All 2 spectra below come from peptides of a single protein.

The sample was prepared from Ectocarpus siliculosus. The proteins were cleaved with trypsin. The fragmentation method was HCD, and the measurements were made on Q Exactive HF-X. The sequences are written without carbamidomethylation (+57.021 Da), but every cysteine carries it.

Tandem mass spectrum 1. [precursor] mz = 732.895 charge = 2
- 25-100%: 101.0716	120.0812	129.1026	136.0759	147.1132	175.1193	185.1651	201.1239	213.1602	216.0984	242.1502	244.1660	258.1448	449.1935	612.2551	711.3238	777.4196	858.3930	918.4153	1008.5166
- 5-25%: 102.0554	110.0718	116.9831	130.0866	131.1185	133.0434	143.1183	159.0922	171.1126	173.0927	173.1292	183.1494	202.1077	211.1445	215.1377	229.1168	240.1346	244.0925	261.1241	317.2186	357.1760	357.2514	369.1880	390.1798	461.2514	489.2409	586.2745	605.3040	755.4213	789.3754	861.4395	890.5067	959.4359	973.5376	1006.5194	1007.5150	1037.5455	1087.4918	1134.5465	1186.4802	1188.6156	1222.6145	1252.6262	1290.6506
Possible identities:
1. IVSQM[Oxidation]LTLMDGLK (prob. 99%)
Fragment ions: 101.0716 (immonium Q); 129.1026 (y1-H2O); 130.0866 (y1-NH3); 147.1132 (y1); 185.1651 (a2); 213.1602 (b2); 317.2186 (y3); 777.4196 (y7); 890.5067 (y8); 973.5376 (y9-CH4SO); 1037.5455 (y9); 1252.6262 (y11)

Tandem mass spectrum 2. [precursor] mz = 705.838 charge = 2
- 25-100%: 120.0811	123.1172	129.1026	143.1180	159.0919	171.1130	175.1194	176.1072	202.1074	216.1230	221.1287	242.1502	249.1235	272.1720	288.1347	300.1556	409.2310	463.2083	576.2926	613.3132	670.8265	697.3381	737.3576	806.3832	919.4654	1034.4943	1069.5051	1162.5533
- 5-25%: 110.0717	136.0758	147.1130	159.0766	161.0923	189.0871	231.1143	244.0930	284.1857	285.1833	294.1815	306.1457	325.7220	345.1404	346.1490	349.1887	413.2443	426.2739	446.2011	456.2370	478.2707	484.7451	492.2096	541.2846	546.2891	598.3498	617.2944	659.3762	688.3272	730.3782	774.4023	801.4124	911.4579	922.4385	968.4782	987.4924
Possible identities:
1. FTGADLTEICQR (prob. 99%)
Fragment ions: 120.0811 (immonium F); 175.1194 (y1); 221.1287 (a2); 231.1143 (b2-H2O); 244.0930 (internal-GAD); 249.1235 (b2); 288.1347 (b3-H2O); 300.1556 (internal-ADL); 306.1457 (b3); 345.1404 (internal-TGAD); 463.2083 (y3); 492.2096 (b5); 576.2926 (y4); 688.3272 (b7-H2O); 806.3832 (y6); 919.4654 (y7); 1034.4943 (y8); 1162.5533 (y10)

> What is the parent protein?
Uncharacterized protein (Esi_0010_0010, D8LBW0).

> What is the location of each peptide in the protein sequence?
IVSQMLTLMDGLK (344-356), FTGADLTEICQR (702-713).

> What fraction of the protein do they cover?
Residues covered: 25; residues in the protein: 831; coverage: 3%.